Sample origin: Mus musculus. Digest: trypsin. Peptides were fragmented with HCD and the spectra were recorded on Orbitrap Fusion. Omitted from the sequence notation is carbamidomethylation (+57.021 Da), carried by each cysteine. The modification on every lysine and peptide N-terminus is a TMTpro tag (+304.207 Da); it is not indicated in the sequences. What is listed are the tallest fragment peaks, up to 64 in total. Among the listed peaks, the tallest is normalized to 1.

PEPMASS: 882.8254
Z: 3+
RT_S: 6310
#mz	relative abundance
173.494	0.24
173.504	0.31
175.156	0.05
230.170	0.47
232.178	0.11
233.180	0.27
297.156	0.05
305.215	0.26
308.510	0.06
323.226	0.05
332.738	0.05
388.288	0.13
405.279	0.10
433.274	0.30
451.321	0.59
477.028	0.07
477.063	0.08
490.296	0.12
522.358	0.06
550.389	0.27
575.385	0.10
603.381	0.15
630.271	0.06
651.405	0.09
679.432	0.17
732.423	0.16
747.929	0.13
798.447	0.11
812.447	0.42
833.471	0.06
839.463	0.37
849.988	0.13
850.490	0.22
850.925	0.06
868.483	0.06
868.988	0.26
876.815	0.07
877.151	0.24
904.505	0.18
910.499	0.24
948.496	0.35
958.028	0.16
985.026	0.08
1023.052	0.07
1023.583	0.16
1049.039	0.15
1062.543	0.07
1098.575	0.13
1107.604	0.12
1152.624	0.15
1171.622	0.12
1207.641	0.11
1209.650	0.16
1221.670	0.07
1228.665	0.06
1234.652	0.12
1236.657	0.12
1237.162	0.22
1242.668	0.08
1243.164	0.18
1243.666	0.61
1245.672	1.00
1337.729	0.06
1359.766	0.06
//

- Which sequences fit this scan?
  {"QGLETDNKELACEVK": 0.99}

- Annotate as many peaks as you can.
  451.321 is y1+, 812.447 is b9++, 839.463 is y4+, 948.496 is b6+, 433.274 is b1+, 550.389 is y2+, 305.215 is cleaved tag, 868.988 is b10++, 877.151 is prec-NH3+++, 910.499 is y5+, 850.490 is y9++ M+1, 904.505 is b11++, 679.432 is y3+, 1023.583 is y6+, 958.028 is y11++, 732.423 is b4+, 1049.039 is b13++, 603.381 is b3+, 1152.624 is y7+, 747.929 is b8++, 1098.575 is b14++, 849.988 is y9++, 490.296 is b2+, 1107.604 is y14++, 405.279 is a1+, 575.385 is a3+, 1062.543 is b7+, 876.815 is prec-H2O+++, 833.471 is b5+

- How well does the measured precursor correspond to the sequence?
  Theoretical m/z 882.8245; mass error +1.0 ppm.